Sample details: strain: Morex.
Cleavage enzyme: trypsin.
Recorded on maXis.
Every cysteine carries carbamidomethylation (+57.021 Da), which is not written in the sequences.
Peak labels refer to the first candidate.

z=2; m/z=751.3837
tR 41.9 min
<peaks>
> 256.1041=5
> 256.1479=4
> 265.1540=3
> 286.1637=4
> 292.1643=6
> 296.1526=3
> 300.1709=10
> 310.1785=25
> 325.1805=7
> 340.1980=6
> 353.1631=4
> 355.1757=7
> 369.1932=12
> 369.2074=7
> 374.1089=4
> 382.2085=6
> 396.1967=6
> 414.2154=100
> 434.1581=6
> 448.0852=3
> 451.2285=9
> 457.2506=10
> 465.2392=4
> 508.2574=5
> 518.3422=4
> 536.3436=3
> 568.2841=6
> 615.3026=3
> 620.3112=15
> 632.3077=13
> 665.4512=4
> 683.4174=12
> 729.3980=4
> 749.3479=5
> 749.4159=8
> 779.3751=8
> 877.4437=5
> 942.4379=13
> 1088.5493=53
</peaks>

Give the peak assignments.
310.1785	y2 +YK
457.2506	y3 +F
620.3112	y4 +Y
749.3479	y5 +E
877.4437	y6 +K
1088.5493	y8 +PN
414.2154	b3 +NLW
300.1709	internal LW
340.1980	internal PNK
632.3077	internal PNKEY
779.3751	internal PNKEYF

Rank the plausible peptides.
NLWPNKEYFYK
Reliability: confident
Could also be: none found

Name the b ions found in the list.
b3.